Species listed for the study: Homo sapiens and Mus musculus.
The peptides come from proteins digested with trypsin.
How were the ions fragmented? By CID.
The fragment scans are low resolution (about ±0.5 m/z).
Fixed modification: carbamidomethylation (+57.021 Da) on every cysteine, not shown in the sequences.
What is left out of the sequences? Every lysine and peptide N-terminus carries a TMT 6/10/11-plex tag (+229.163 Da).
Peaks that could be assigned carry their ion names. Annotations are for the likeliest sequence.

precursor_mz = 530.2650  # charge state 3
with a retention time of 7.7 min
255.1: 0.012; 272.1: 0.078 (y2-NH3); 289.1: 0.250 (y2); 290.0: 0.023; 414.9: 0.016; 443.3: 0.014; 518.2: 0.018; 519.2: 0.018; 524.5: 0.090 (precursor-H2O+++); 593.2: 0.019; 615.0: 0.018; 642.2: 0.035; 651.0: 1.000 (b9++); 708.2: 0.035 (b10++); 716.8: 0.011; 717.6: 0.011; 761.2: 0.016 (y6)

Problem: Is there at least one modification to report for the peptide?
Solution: None.

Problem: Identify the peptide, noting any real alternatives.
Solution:
* RGEQQGWNDNR (firm)

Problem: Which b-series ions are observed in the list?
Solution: b9 and b10.

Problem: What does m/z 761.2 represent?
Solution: The ion at m/z 761.2 is y6, corresponding to the last 6 residues (GWNDNR), charge 1+.

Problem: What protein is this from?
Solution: Intracellular hyaluronan-binding protein 4 (Habp4, Q9JKS5, Mus musculus), residues 123 to 133.

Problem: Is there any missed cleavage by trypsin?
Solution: Missed cleavages: 1; C-terminal to R1.